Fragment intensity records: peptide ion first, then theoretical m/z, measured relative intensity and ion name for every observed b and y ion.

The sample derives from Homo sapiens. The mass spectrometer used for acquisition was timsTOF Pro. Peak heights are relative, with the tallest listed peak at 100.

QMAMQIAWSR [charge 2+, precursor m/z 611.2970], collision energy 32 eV
(262.151,59%) "y2"
(448.230,100%) "y3"
(519.267,85%) "y4"
(632.352,72%) "y5"
(760.410,76%) "y6"
(891.451,65%) "y7"
(962.488,41%) "y8"
(1093.528,38%) "y9"

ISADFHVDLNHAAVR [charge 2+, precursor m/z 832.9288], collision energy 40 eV
(416.262,100%) "y4"
(667.363,97%) "y6"
(671.315,59%) "b6"
(770.383,53%) "b7"
(780.448,69%) "y7"
(885.410,68%) "b8"
(895.474,54%) "y8"
(994.543,69%) "y9"
(1131.602,32%) "y10"

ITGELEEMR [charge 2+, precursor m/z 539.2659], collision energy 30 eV
(306.159,32%) "y2"
(564.245,36%) "y4"
(677.329,16%) "y5"
(806.371,17%) "y6"
(863.393,27%) "y7"
(964.440,100%) "y8"

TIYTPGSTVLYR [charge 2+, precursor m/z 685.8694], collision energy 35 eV
(215.139,5%) "b2"
(338.182,5%) "y2"
(378.202,14%) "b3"
(451.266,8%) "y3"
(479.250,5%) "b4"
(550.335,7%) "y4"
(576.303,3%) "b5"
(651.382,5%) "y5"
(720.356,2%) "b7"
(738.414,11%) "y6"
(795.436,27%) "y7"
(892.489,100%) "y8"
(993.536,9%) "y9"
(1033.556,5%) "b10"
(1156.600,36%) "y10"
(1269.684,3%) "y11"

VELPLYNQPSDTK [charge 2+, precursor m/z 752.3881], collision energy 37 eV
(229.118,78%) "b2"
(248.160,51%) "y2"
(342.202,81%) "b3"
(450.219,39%) "y4"
(675.331,37%) "y6"
(715.403,11%) "b6"
(789.374,33%) "y7"
(952.437,58%) "y8"
(1065.521,45%) "y9"
(1162.574,27%) "y10"
(1256.616,86%) "b11"
(1275.658,100%) "y11"